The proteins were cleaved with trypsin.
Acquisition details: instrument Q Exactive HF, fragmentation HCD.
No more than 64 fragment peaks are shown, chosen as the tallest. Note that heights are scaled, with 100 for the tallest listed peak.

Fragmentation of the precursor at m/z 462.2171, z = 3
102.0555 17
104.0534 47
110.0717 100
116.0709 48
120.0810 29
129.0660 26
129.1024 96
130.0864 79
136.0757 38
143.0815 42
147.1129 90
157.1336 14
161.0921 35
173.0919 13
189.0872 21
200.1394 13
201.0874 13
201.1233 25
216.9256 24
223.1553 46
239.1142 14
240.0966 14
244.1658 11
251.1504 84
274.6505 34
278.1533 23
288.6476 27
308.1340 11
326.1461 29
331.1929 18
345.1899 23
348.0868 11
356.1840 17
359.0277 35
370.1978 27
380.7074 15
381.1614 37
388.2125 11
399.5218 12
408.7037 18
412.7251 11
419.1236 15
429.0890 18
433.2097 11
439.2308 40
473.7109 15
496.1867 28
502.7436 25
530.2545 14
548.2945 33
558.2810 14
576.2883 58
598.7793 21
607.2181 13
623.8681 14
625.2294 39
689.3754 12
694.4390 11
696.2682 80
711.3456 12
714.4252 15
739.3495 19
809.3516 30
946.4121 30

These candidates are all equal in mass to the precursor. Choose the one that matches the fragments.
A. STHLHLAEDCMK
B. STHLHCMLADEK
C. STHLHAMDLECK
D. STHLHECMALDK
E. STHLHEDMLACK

It's A: STHLHLAEDCMK. b and y ions matched in the spectrum: 20 for A, 11 for B, 11 for C, 11 for D and 11 for E.

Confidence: 99%
Fragment matches: 147.1129 is y1, 278.1533 is y2, 381.1614 is y3, 496.1867 is y4, 625.2294 is y5, 696.2682 is y6, 809.3516 is y7, 946.4121 is y8, 473.7109 is y8(2+), 530.2545 is y9(2+), 598.7793 is y10(2+), 399.5218 is y10(3+), 189.0872 is b2, 326.1461 is b3, 439.2308 is b4, 576.2883 is b5, 288.6476 is b5(2+), 689.3754 is b6, 345.1899 is b6(2+), 380.7074 is b7(2+), 502.7436 is b9(2+), 129.1024 is y1-H2O, 130.0864 is y1-NH3, 607.2181 is y5-H2O, 308.1340 is b3-H2O, 558.2810 is b5-H2O, 161.0921 is a2, 548.2945 is a5, 173.0919 is AE-CO internal, 201.0874 is AE internal, 223.1553 is HL-CO internal, 239.1142 is TH internal, 251.1504 is HL internal, 348.0868 is EDC internal, 419.1236 is AEDC internal, 102.0555 is Imm-E, 104.0534 is Imm-M, 110.0717 is Imm-H